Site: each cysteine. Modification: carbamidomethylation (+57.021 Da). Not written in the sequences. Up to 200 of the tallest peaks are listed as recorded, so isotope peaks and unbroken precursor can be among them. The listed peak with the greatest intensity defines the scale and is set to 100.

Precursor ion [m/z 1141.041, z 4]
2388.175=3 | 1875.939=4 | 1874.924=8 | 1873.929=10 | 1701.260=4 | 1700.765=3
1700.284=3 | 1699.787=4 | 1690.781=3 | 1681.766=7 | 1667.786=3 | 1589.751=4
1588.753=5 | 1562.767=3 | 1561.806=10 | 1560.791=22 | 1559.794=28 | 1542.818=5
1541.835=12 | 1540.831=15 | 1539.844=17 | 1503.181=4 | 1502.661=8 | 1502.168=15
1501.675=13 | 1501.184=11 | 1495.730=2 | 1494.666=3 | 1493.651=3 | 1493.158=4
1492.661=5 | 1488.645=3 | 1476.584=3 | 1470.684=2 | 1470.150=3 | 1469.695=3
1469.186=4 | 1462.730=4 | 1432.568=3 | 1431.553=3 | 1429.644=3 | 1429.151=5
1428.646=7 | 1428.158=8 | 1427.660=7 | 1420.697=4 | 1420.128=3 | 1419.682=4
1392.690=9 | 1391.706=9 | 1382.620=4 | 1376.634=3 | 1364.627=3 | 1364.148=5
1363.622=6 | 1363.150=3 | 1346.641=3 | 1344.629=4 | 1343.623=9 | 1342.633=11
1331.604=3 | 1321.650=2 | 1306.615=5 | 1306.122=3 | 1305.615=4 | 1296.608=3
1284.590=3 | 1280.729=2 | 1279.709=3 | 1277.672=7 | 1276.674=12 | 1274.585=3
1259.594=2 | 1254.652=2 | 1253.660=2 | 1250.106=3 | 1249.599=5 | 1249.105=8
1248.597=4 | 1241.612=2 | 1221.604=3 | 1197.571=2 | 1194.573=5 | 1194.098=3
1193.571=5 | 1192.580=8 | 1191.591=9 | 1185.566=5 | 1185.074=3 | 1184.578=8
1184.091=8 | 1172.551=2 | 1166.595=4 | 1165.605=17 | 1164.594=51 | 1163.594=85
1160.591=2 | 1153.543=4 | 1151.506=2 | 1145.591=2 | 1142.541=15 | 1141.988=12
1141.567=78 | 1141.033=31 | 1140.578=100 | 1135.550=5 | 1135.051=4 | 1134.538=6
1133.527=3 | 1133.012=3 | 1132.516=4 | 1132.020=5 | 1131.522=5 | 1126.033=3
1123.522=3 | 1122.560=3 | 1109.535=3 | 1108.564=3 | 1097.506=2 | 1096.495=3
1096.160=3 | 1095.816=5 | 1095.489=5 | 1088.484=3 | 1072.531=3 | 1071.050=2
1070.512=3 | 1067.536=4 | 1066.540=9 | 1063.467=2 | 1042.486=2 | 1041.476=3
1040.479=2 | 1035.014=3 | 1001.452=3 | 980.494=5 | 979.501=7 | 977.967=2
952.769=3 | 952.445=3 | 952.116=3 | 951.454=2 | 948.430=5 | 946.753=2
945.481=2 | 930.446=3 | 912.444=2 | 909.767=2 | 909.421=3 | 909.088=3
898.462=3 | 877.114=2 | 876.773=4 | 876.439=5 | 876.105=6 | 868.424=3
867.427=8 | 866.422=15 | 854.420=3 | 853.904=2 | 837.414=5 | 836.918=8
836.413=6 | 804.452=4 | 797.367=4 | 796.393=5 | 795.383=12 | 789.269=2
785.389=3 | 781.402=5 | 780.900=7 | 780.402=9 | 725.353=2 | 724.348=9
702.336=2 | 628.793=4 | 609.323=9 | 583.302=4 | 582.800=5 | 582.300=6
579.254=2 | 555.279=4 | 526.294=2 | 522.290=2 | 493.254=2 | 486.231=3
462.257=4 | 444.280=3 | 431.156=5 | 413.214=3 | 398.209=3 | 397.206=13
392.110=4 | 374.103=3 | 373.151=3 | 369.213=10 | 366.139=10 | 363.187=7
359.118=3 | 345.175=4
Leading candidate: LKECCEKPLLEK[Carbamyl]SHCIAEVENDEM[Oxidation]PADLPSLAADFVESK
Confidence: 0.25
Alternative assignments: [Carbamyl]-LKECCEKPLLEKSHCIAEVENDEM[Oxidation]PADLPSLAADFVESK [0.20]; LK[Carbamyl]ECCEKPLLEKSHCIAEVENDEM[Oxidation]PADLPSLAADFVESK [0.15]
Annotation (top candidate): 1163.594: y11, 1164.594: y11 13C, 1141.033: precursor++++, 1559.794: y15, 1560.791: y15 13C, 1165.605: y11 13C2, 866.422: y8, 397.206: int(PADL), 1276.674: y12, 795.383: y7, 369.213: int(PSLA), 1561.806: y15 13C2, 724.348: y6, 1391.706: y13, 780.402: y15++, 1066.540: y10, 609.323: y5, 867.427: y8 13C, 1184.578: b19++, 1249.105: b20++, 363.187: y3, 780.900: y15++ 13C, 1277.672: y12 13C, 979.501: y9, 582.300: y11++, 1363.622: b22++, 948.430: b7, 781.402: y15++ 13C2, 431.156: int(M[Oxidation]PAD), 1492.661: b24-H2O++, 796.393: y7 13C, 1185.566: b19++ 13C2, 1249.599: b20++ 13C, 582.800: y11++ 13C, 1462.730: y14, 1493.158: b24-H2O++ 13C, 345.175: y3-H2O, 392.110: int(DEM[Oxidation]), 1067.536: y10 13C, 1699.787: b28++, 555.279: int(PSLAAD), 462.257: y4, 583.302: y11++ 13C2, 1185.074: b19++ 13C, 1690.781: b28-H2O++, 1001.452: b24+++, 1493.651: b24-H2O++ 13C2, 1700.284: b28++ 13C, 359.118: int(END), 1070.512: b17++, 1250.106: b20++ 13C2, 1035.014: b16++, 1126.033: b18-H2O++, 374.103: int(DEM[Oxidation]-H2O), 398.209: int(PADL) 13C, 868.424: y8 13C2, 1088.484: y20-H2O++, 1145.591: y11-H2O, 853.904: y16++, 725.353: y6 13C

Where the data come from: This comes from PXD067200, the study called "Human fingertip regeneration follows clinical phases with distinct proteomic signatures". Sample origin: Homo sapiens. Sample conditions: material: wound fluid; clinical group: fingertip amputation wound; treatment: silicone finger cap. Enzymatic digestion was performed using trypsin. Note that the instrument was Q Exactive HF.